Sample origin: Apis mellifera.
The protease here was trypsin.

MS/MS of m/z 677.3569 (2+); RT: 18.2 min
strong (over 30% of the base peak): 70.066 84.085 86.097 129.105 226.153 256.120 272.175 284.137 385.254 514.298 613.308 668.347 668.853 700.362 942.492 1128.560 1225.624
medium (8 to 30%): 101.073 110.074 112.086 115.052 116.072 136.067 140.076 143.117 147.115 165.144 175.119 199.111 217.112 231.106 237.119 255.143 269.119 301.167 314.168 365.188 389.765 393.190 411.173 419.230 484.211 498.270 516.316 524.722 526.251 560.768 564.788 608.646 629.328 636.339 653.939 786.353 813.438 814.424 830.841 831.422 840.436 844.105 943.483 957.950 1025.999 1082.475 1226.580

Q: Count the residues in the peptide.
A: Peptide length = 11 residues.

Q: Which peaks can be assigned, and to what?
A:
- imm. P, 70.066
- imm. L/I, 86.097
- imm. R-NH3, 112.086
- y1+, 175.119
- b2+, 226.153
- y2-NH3+, 255.143
- y2+, 272.175
- int(PW), 284.137
- int(EIA), 314.168
- y3+, 385.254
- y4+, 514.298
- y9++, 564.788
- y10++, 613.308
- y5+, 629.328
- b5-H2O+, 636.339
- parent-H2O++, 668.347
- parent-NH3++, 668.853
- y6+, 700.362
- y7+, 813.438
- b7+, 840.436
- y8+, 942.492
- y8+ 13C, 943.483
- y9+, 1128.560
- y10+, 1225.624

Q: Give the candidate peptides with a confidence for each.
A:
- KPWEIADELPR | 0.99